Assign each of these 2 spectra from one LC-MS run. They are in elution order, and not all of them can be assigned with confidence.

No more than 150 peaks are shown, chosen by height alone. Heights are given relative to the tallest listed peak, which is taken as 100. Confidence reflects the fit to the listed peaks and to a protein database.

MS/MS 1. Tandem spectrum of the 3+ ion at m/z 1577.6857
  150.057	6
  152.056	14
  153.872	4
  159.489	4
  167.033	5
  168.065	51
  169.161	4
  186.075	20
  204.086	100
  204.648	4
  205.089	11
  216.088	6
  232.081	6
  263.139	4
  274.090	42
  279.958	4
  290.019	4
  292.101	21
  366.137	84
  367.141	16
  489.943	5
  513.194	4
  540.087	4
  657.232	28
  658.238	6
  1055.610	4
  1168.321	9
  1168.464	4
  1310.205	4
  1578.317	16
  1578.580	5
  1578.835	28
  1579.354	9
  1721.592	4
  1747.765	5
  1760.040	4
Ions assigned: nothing assigned
Candidates: unassigned
Neutral mass: 4730.035 Da

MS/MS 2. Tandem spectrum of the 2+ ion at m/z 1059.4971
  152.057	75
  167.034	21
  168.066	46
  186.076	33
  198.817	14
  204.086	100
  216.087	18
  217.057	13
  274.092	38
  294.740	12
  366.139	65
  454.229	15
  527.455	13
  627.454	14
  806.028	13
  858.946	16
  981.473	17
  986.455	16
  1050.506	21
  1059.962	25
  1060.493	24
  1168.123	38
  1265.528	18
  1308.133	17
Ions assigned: nothing assigned
Candidates: no confident match
Neutral mass: 2116.980 Da

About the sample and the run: Digest: trypsin. Fragmentation by HCD.